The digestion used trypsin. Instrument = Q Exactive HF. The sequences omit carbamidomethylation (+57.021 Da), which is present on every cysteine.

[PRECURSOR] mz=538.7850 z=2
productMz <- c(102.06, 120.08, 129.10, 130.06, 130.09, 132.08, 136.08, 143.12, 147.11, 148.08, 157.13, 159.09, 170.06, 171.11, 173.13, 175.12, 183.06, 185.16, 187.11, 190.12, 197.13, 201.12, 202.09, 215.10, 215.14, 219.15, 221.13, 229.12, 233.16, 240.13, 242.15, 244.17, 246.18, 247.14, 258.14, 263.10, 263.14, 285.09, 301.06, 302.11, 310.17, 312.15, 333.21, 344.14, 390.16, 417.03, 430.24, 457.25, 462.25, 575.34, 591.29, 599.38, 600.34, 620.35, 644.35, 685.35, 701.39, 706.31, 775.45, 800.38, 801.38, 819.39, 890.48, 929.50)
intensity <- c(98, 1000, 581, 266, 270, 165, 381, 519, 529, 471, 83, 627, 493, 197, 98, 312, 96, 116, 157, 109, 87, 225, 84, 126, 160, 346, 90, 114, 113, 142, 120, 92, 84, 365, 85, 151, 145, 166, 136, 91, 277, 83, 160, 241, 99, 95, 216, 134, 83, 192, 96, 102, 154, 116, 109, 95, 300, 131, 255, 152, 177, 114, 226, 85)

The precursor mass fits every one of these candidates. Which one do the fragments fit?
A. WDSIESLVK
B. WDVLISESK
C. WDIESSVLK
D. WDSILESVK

D

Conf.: almost certain, 99%
What each peak is: 147.11 -> y1; 246.18 -> y2; 333.21 -> y3; 462.25 -> y4; 575.34 -> y5; 775.45 -> y7; 890.48 -> y8; 302.11 -> b2; 129.10 -> y1-H2O; 130.09 -> y1-NH3; 102.06 -> imm E; 159.09 -> imm W